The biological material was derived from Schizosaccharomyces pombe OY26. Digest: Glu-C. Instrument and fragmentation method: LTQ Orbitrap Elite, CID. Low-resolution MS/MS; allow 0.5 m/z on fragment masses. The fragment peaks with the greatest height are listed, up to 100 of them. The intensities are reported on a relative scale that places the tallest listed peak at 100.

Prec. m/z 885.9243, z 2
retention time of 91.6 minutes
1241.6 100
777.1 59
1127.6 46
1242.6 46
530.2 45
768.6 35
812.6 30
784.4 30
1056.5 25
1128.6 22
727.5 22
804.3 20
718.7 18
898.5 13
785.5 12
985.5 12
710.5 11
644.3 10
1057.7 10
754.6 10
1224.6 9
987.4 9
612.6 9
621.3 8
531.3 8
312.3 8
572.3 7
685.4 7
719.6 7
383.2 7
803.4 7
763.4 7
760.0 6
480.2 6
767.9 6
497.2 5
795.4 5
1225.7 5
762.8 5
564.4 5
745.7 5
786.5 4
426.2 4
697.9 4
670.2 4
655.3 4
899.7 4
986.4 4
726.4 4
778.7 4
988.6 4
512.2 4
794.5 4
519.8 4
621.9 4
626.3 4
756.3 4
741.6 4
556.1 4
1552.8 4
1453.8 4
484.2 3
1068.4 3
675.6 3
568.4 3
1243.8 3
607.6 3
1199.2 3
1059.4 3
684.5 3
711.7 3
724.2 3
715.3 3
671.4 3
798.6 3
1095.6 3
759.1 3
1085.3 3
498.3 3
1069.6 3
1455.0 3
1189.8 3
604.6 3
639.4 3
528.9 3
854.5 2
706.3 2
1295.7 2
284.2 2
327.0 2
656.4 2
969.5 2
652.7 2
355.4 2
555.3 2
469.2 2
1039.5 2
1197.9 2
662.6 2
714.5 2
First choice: RGWGDLVNSAANPDVAE
Assignment confidence: almost certain, 99%
Runners-up: none close
PTMs: none | Molecular formula: C75H115N23O27 | Calculated monoisotopic mass: 1769.8333 Da | Error: +0.4 ppm | Share of listed intensity explained: 65% | Bond coverage: 11 of 16 | Precursor neutral mass: 1769.834 Da
Fragment ions: 383.2 -> b3-NH3, 530.2 -> y5, 531.3 -> y5 isotope, 555.3 -> b5-NH3, 572.3 -> b5, 621.3 -> b12 2+, 626.3 -> y6-H2O, 644.3 -> y6, 685.4 -> b6, 715.3 -> y7, 727.5 -> b14 2+, 756.3 -> a7, 777.1 -> b15 2+, 784.4 -> b7, 785.5 -> b7 isotope, 812.6 -> b16 2+, 898.5 -> b8, 899.7 -> b8 isotope, 969.5 -> y10-H2O, 985.5 -> b9, 986.4 -> b9 isotope, 987.4 -> y10, 1039.5 -> b10-NH3, 1056.5 -> b10, 1057.7 -> b10 isotope, 1068.4 -> y11-H2O, 1127.6 -> b11, 1128.6 -> b11 isotope, 1224.6 -> b12-NH3, 1225.7 -> b12-NH3 isotope, 1241.6 -> b12, 1242.6 -> b12 isotope, 1453.8 -> b14, 1455.0 -> b14 isotope, 1552.8 -> b15